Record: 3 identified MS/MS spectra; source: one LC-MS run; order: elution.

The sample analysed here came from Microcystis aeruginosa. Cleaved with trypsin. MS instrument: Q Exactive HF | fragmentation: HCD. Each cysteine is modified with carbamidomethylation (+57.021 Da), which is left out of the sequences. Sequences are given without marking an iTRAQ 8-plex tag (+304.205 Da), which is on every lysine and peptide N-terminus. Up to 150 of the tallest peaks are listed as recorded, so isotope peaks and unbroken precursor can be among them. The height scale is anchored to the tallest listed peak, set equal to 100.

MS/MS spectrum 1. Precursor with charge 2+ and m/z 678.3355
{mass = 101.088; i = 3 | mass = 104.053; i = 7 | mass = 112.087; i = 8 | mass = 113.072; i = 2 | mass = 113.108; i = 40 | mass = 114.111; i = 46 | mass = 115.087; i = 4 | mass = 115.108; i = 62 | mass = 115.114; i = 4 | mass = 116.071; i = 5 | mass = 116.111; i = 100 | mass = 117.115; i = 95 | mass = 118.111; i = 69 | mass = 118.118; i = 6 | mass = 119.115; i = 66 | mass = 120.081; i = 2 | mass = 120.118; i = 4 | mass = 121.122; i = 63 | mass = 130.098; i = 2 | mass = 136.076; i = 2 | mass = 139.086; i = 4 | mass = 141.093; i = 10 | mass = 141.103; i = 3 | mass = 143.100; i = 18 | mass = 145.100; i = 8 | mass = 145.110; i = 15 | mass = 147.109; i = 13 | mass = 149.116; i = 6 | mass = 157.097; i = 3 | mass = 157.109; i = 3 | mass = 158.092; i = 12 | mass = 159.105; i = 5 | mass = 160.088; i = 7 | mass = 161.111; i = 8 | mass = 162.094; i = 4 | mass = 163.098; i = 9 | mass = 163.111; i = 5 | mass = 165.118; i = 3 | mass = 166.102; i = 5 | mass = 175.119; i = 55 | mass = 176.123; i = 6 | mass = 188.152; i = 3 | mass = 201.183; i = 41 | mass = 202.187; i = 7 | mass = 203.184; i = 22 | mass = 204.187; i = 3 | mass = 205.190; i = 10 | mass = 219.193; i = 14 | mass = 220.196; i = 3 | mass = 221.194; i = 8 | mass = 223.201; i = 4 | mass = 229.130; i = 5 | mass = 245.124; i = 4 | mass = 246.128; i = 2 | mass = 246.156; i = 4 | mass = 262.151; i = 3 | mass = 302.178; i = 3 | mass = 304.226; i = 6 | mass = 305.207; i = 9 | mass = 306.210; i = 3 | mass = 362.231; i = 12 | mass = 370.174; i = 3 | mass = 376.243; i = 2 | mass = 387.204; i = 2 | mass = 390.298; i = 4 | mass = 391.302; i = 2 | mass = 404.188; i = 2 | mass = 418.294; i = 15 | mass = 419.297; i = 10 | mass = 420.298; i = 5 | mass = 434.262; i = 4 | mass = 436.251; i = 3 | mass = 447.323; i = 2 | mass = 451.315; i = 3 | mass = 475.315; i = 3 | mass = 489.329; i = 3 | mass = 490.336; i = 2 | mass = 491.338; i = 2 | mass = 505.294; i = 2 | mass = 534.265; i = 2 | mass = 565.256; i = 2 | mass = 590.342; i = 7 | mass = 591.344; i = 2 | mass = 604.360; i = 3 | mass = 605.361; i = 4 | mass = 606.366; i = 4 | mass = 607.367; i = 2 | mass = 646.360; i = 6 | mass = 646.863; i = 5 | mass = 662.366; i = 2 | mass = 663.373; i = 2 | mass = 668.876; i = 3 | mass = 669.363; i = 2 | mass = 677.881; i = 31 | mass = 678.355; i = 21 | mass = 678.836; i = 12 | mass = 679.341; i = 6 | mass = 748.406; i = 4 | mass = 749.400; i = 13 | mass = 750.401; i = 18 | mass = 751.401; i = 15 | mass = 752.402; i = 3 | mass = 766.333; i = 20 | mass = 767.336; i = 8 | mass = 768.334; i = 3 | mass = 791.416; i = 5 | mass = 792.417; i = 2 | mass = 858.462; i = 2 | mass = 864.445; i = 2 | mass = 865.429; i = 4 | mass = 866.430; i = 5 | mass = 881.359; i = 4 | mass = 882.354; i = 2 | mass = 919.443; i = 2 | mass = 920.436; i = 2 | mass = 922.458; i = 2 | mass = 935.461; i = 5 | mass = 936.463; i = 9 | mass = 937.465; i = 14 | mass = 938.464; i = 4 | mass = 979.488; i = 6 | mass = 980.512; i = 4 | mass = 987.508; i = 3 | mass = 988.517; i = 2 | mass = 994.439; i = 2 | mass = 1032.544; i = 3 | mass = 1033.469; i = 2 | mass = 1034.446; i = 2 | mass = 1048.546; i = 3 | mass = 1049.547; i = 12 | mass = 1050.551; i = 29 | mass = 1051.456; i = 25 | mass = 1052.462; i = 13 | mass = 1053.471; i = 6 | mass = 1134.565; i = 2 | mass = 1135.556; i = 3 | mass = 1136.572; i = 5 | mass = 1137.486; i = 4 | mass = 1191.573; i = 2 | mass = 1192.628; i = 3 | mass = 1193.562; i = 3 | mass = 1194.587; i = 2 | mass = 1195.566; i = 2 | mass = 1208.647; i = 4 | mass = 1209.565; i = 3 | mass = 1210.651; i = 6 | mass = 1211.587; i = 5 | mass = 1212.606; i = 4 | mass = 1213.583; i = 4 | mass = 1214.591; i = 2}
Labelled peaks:
175.119 y_1 +R
246.156 y_2 +A
565.256 y_5 +MGM
766.333 y_7 +SN
881.359 y_8 +D
994.439 y_9 +L
362.231 b_1 +G
475.315 b_2 +L
590.342 b_3 +D
791.416 b_5 +SN
922.458 b_6 +M
979.488 b_7 +G
157.109 y_1-H2O
158.092 y_1-NH3
229.130 y_2-NH3
447.323 a_2
104.053 imm M
112.087 imm R-NH3
113.108 tag reporter
114.111 tag reporter
115.108 tag reporter
115.114 tag reporter
116.111 tag reporter
117.115 tag reporter
118.111 tag reporter
118.118 tag reporter
119.115 tag reporter
120.118 tag reporter
121.122 tag reporter
176.123 y_1 iso1
591.344 b_3 iso1
767.336 y_7 iso1
768.334 y_7 iso2
792.417 b_5 iso1
Peptide call: GLDSNMGMAR
P(correct): 0.99
Runners-up: nothing close
Modifications: only the fixed ones | Theoretical neutral mass: 1354.6640 Da | Intensity explained: 51% | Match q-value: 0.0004 | Species: Microcystis aeruginosa

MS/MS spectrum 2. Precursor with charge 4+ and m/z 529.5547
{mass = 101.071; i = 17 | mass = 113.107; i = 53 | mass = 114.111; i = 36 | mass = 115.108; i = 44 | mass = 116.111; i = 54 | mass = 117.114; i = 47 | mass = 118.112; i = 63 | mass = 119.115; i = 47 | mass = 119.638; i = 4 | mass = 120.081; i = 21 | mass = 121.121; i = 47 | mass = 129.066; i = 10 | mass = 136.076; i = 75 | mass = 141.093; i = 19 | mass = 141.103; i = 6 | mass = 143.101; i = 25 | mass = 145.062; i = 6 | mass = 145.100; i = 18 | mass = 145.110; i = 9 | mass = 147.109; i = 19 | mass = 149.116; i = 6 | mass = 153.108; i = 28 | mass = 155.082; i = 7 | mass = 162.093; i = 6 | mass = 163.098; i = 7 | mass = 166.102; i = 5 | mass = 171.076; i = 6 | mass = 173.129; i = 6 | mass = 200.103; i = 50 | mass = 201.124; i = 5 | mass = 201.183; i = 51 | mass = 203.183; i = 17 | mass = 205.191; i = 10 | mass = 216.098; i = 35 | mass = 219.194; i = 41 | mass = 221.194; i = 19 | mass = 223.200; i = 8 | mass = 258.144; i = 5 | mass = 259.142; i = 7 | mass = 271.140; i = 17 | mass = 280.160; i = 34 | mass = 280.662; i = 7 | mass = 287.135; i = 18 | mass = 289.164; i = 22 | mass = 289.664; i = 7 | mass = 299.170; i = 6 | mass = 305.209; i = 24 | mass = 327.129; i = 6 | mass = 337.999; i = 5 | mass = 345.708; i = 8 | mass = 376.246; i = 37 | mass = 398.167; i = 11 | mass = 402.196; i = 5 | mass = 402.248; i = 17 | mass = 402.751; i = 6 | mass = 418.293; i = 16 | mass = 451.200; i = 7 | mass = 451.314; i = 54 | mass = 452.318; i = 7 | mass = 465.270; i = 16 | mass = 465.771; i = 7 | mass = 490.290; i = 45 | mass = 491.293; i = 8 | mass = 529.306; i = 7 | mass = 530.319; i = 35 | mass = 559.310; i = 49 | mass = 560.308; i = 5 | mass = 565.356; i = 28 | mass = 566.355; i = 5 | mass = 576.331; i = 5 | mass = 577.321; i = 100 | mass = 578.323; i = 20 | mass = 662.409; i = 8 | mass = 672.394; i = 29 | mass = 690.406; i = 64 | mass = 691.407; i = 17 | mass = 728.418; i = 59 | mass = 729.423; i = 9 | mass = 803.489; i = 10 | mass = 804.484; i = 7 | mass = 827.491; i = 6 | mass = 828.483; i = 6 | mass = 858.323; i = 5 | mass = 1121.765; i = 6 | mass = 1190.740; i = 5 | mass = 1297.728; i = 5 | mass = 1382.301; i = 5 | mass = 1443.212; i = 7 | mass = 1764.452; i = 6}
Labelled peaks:
451.314 y_1 +K
565.356 y_2 +N
728.418 y_3 +Y
827.491 y_4 +V
376.246 b_1 +A
490.290 b_2 +N
577.321 b_3 +S
690.406 b_4 +L
803.489 b_5 +I
559.310 b_3-H2O
672.394 b_4-H2O
662.409 a_4
129.066 internal GA
145.062 internal SG
173.129 internal SL-CO
200.103 internal AQ
201.124 internal SL
216.098 internal SGA
258.144 internal ISG
271.140 internal AAQ
287.135 internal SGAA
299.170 internal QAV
101.071 imm Q
136.076 imm Y
305.209 tag ion
113.107 tag reporter
114.111 tag reporter
115.108 tag reporter
116.111 tag reporter
117.114 tag reporter
118.112 tag reporter
119.115 tag reporter
121.121 tag reporter
452.318 y_1 iso1
491.293 b_2 iso1
560.308 b_3-H2O iso1
566.355 y_2 iso1
578.323 b_3 iso1
691.407 b_4 iso1
729.423 y_3 iso1
Peptide call: ANSLISGAAQAVYNK
P(correct): 0.99
Runners-up: nothing close
Modifications: only the fixed ones | Theoretical neutral mass: 2114.1945 Da | Intensity explained: 67% | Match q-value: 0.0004 | Species: Microcystis aeruginosa

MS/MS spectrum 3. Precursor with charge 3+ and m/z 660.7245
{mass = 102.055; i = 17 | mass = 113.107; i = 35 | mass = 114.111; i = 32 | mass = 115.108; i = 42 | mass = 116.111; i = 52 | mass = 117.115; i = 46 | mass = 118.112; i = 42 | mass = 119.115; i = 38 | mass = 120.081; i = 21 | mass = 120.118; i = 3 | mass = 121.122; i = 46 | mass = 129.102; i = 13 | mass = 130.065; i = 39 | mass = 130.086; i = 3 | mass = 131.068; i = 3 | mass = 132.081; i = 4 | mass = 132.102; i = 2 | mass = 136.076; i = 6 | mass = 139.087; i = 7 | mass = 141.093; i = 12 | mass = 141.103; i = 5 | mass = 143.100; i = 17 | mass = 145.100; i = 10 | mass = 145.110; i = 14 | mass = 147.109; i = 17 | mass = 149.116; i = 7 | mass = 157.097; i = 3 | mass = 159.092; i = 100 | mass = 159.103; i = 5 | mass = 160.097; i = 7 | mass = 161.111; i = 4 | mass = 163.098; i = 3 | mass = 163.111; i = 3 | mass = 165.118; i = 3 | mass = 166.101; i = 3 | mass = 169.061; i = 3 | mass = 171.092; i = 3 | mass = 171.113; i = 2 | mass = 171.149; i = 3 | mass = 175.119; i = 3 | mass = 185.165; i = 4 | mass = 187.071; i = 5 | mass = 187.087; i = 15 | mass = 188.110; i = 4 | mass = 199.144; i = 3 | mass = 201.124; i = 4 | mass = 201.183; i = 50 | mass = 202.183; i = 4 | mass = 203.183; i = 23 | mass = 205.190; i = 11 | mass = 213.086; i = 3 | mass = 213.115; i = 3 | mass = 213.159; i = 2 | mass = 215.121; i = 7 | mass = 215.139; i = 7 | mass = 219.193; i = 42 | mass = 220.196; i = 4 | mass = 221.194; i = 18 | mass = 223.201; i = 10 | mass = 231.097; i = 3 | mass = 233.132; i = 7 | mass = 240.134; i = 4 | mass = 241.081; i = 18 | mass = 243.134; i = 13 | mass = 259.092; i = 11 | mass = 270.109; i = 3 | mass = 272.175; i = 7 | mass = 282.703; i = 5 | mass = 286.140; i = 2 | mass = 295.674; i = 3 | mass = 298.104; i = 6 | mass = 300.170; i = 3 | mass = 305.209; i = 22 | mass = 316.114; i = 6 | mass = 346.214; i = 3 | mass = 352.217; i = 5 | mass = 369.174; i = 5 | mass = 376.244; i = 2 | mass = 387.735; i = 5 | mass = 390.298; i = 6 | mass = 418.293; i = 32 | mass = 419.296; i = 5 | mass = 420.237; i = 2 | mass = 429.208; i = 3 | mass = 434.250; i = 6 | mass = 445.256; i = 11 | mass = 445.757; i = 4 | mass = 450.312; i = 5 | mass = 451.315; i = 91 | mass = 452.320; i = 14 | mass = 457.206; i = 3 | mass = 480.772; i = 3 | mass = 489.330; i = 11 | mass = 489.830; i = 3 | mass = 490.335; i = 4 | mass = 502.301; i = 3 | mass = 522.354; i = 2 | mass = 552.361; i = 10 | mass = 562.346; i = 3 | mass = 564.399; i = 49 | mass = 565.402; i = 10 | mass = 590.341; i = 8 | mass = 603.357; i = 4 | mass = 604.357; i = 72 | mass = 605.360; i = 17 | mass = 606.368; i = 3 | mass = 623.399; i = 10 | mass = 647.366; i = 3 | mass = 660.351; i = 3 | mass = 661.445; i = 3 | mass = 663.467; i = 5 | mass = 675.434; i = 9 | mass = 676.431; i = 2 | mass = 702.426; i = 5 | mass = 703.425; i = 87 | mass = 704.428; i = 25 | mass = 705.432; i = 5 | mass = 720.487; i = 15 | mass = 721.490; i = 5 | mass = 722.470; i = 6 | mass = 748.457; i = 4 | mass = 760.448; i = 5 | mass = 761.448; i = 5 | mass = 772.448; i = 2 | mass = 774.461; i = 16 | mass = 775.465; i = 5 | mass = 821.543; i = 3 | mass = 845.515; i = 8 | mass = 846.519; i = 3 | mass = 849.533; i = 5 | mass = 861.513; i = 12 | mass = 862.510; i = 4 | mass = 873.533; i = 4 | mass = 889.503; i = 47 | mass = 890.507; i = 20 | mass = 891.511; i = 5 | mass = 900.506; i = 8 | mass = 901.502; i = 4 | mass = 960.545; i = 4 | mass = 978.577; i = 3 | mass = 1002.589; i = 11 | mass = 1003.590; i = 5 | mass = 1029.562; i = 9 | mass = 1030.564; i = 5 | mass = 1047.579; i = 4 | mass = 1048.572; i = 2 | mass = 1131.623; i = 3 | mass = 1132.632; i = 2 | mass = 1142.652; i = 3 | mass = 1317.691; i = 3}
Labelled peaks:
451.315 y_1 +K
564.399 y_2 +I
282.703 y_2++
663.467 y_3 +V
720.487 y_4 +G
849.533 y_5 +E
978.577 y_6 +E
418.293 b_1 +I
489.330 b_2 +A
604.357 b_3 +D
703.425 b_4 +V
889.503 b_5 +W
1002.589 b_6 +I
1131.623 b_7 +E
1317.691 b_9 +EG
390.298 a_1
675.434 a_4
861.513 a_5
129.102 internal GV-CO
157.097 internal GV
185.165 internal VI-CO
187.071 internal AD
213.159 internal VI
215.139 internal IE-CO
231.097 internal EE-CO
241.081 internal EE-H2O
243.134 internal IE
259.092 internal EE
272.175 internal WI-CO
286.140 internal ADV
298.104 internal EEG-H2O
300.170 internal WI
316.114 internal EEG
429.208 internal WIE
102.055 imm E
159.092 imm W
305.209 tag ion
113.107 tag reporter
114.111 tag reporter
115.108 tag reporter
116.111 tag reporter
117.115 tag reporter
118.112 tag reporter
119.115 tag reporter
120.118 tag reporter
121.122 tag reporter
160.097 imm W iso1
419.296 b_1 iso1
452.320 y_1 iso1
490.335 b_2 iso1
565.402 y_2 iso1
605.360 b_3 iso1
606.368 b_3 iso2
676.431 a_4 iso1
704.428 b_4 iso1
705.432 b_4 iso2
721.490 y_4 iso1
862.510 a_5 iso1
890.507 b_5 iso1
891.511 b_5 iso2
1003.590 b_6 iso1
1132.632 b_7 iso1
Peptide call: IADVWIEEGVIK
P(correct): 0.99
Runners-up: nothing close
Modifications: only the fixed ones | Theoretical neutral mass: 1979.1553 Da | Intensity explained: 65% | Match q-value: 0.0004 | Species: Microcystis aeruginosa